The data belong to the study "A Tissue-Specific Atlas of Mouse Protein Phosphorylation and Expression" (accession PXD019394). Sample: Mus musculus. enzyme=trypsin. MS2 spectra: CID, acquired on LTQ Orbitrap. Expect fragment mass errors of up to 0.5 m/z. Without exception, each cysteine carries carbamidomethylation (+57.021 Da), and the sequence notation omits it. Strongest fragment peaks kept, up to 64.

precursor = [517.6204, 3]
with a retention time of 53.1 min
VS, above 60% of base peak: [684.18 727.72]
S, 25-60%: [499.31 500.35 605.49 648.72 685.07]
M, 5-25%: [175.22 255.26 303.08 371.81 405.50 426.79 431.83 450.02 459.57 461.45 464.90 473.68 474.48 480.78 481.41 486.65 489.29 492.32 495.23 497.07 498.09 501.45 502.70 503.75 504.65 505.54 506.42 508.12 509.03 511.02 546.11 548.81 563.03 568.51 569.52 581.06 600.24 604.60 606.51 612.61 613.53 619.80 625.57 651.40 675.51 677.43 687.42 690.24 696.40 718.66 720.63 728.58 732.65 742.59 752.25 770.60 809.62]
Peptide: PSAAQLLQHPFVSR - confident
Modifications: none; Elemental formula: C70H111N21O19; Calculated mass: 1549.8365 Da; Matched intensity: 33%; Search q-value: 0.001; Protein: Serine/threonine-protein kinase 10 (Stk10, O55098); Position in protein: 283-296; Species: Mus musculus; Neutral mass: 1549.839 Da; Order not fixed by the main ion series: A4-Q5, L7-Q8, P10-S13
Peak labels: 684.18 -> y12²⁺; 727.72 -> y13²⁺; 605.49 -> y5; 648.72 -> y11²⁺; 742.59 -> y6; 492.32 -> y8²⁺; 606.51 -> y5 13C; 568.51 -> b6; 809.62 -> b8; 175.22 -> y1; 548.81 -> y9²⁺; 464.90 -> b9-H2O²⁺; 405.50 -> b8²⁺